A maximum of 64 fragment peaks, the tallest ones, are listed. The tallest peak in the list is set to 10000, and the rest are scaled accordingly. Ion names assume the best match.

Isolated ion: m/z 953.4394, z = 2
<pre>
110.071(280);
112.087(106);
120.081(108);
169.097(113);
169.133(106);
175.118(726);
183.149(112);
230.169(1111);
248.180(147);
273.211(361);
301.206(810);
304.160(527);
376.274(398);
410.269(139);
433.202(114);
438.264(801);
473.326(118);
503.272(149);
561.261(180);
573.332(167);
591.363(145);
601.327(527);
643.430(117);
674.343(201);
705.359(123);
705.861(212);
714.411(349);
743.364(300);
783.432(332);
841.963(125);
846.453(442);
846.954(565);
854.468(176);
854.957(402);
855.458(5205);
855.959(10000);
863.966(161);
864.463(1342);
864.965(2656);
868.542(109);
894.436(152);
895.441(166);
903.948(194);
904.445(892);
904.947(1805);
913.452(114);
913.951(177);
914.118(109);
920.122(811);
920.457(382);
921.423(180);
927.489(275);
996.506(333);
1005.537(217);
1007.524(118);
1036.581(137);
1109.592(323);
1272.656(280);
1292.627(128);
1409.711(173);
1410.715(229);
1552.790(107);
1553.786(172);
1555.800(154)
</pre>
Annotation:
m/z 175.118: y(1)
m/z 304.160: y(2)
m/z 433.202: y(3)
m/z 561.261: y(4)
m/z 674.343: y(5)
m/z 301.206: b(1)
m/z 438.264: b(2)
m/z 601.327: b(3)
m/z 714.411: b(4)
m/z 743.364: y(6)-H3PO4
m/z 927.489: y(8)-H3PO4
m/z 783.432: b(5)-H3PO4
m/z 854.468: b(6)-H3PO4
m/z 273.211: a(1)
m/z 410.269: a(2)
m/z 573.332: a(3)
m/z 904.445: prec-H3PO4++
m/z 110.071: Imm-H
m/z 112.087: Imm-R-NH3
m/z 230.169: cleaved tag
m/z 904.947: prec-H3PO4++ 13C
Leading candidate: [TMT6plex]-AHYLS[Phospho]AIS[Phospho]LQEER
ID confidence: almost certain
Mods: a TMT 6/10/11-plex tag on the N-terminus, phosphorylation on S5 and phosphorylation on S8
Molecular formula: C74[13C]4H127N20[15N]O30P2
Theoretical neutral mass: 1904.8638 Da
Matched intensity: 27%
Bonds covered: 9 of 12
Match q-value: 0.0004
From protein: LOW QUALITY PROTEIN: hyccin 2 (LOC100534965, A0AC58GTF4)
Residues: 473-485
Taxon: Danio rerio

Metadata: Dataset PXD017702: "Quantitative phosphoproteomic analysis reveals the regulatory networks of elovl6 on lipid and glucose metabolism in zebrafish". The sample under study is from Danio rerio. The sample: material: liver; extract: IMAC phosphopeptide enrichment; tmt mix: wild type and elovl6 knockout livers. The digest was prepared with trypsin. Spectra were recorded on Q Exactive Plus using HCD fragmentation.